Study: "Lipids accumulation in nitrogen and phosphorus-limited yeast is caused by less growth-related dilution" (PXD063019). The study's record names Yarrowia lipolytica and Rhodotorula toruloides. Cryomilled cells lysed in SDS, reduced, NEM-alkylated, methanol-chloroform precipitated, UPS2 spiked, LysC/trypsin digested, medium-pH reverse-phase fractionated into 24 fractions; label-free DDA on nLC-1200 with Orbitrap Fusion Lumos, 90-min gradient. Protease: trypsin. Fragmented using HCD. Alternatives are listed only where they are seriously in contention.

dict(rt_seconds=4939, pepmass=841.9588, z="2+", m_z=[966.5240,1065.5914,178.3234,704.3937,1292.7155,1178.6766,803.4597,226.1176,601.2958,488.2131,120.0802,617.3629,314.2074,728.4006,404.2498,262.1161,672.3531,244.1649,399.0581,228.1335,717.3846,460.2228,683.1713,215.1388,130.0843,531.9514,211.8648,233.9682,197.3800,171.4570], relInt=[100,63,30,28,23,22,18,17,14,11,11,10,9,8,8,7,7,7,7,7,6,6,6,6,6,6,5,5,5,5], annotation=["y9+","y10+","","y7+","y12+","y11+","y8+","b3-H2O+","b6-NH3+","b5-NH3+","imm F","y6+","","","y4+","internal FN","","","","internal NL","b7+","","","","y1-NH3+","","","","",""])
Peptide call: GSVFNLVYVSNVASVK
Confidence in the match: very high, 99%
Runners-up: nothing close
Modifications: none | Precursor mass error: -0.5 ppm | Explained intensity: 76% | Bonds covered: 8 of 15 | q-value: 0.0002 | Neutral mass: 1681.903 Da